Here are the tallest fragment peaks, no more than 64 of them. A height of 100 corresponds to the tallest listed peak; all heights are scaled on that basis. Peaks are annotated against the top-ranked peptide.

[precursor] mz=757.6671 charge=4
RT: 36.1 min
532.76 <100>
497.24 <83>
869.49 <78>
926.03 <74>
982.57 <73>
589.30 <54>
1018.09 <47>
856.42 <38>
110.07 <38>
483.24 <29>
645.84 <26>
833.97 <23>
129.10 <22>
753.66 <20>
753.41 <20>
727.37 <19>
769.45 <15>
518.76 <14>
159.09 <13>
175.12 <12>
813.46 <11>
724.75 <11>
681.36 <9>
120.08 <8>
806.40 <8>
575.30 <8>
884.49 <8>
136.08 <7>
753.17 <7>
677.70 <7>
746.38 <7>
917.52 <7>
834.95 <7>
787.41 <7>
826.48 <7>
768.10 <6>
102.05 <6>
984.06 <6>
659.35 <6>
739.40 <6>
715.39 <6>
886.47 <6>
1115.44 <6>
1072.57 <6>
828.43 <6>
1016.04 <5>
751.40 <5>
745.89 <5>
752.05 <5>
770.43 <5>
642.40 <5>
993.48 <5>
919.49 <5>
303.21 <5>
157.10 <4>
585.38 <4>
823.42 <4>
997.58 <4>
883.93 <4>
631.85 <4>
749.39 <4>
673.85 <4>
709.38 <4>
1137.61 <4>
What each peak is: {"175.12": "y(1)+ +R", "585.38": "y(5)+", "642.40": "y(6)+ +G", "813.46": "y(8)+ +GN", "884.49": "y(9)+ +A", "997.58": "y(10)+ +L", "769.45": "y(15)++", "833.97": "y(16)++ +E", "869.49": "y(17)++ +A", "926.03": "y(18)++ +L", "982.57": "y(19)++ +L", "1018.09": "y(20)++ +A", "724.75": "y(21)+++ +H", "727.37": "b(7)+", "856.42": "b(8)+ +E", "993.48": "b(9)+ +H", "497.24": "b(9)++", "532.76": "b(10)++ +A", "589.30": "b(11)++ +L", "645.84": "b(12)++ +L", "681.36": "b(13)++ +A", "745.89": "b(14)++ +E", "1016.04": "b(19)++", "677.70": "b(19)+++", "1072.57": "b(20)++ +L", "715.39": "b(20)+++", "739.40": "y(7)-NH3+", "917.52": "y(18)-NH3++", "753.17": "prec-H2O++++", "753.41": "prec-NH3++++", "129.10": "GV-CO internal", "157.10": "GV internal", "102.05": "Imm-E", "110.07": "Imm-H", "753.66": "prec-NH3++++ iso1"}
Plausible peptides:
  SGVRTPEEHALLAEALRAELAGNGPSIIR, probability 99%
Modified residues: none
Elemental formula: C130H219N41O42
Calculated monoisotopic mass: 3026.6261 Da
Bond coverage: 14 of 28
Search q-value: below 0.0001
Source protein: Cobyric acid synthase (cobQ, B2UM57)
Taxon: Akkermansia muciniphila
Residues whose order the peaks leave open: S1-E7, A15-E19, G22-N23, P25-I28

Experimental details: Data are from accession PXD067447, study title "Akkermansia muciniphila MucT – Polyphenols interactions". Species: Akkermansia muciniphila ATCC BAA-835. Recorded for this sample: strain: MucT (ATCC BAA-835); material: cells; medium: basal medium; treatment: vehicle control; time: 21 h. The peptides come from proteins digested with trypsin. The instrument in this experiment was Orbitrap Exploris 480; ions were fragmented by HCD.